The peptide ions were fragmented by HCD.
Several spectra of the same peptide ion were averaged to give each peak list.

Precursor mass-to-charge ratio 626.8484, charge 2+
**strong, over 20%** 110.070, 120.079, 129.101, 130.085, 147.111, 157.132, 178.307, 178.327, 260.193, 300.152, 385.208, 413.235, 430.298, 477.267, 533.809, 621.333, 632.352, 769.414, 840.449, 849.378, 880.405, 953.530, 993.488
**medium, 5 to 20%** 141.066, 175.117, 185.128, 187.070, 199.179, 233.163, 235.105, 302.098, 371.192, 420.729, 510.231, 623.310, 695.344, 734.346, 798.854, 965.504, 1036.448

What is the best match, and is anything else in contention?
1. ADLLAHSDGLIK: 99%

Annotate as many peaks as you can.
Imm-H at 110.070; y1-18 at 129.101; y1-17 at 130.085; y1 at 147.111; internal LA-28 at 157.132; internal LA at 185.128; b2 at 187.070; y2 at 260.193; b3 at 300.152; y7^2 at 385.208; b4 at 413.235; y8^2 at 420.729; y4 at 430.298; y9^2 at 477.267; y10^2 at 533.809; b6 at 621.333; y6 at 632.352; y7 at 769.414; y8 at 840.449; b9 at 880.405; y9 at 953.530; a10 at 965.504; b10 at 993.488